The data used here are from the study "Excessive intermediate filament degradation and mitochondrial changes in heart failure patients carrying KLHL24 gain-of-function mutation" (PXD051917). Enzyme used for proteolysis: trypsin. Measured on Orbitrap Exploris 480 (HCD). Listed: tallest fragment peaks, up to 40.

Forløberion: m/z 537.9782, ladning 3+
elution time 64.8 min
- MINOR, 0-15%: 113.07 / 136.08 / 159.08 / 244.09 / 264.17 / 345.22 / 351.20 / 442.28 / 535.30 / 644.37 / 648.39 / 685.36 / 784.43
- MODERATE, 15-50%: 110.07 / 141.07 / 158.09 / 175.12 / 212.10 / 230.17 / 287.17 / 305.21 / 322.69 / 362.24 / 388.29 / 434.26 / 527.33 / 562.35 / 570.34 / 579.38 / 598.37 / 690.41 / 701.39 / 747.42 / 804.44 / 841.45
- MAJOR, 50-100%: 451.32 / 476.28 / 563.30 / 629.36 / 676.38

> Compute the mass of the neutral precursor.
1610.913 Da [(m/z − 1.00728) × 3].

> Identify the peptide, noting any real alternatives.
{"(+304.21)-EELAGTQQK(+304.21)": "very high, 99%"}

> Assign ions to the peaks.
305.21 is whole tag, 434.26 is b1, 451.32 is y1, 535.30 is a2, 562.35 is y2-NH3, 563.30 is b2, 579.38 is y2, 648.39 is a3, 676.38 is b3, 690.41 is y3-NH3, 747.42 is b4, 804.44 is b5
Another precursor seems to contribute: (+304.21)-GGGPAGAGGEAPAALR, charge 3, m/z 538.30; its peaks: 175.12 is y1, 476.28 is b3, 527.33 is y5, 598.37 is y6, 644.37 is b5, 701.39 is b6, 784.43 is y8, 841.45 is y9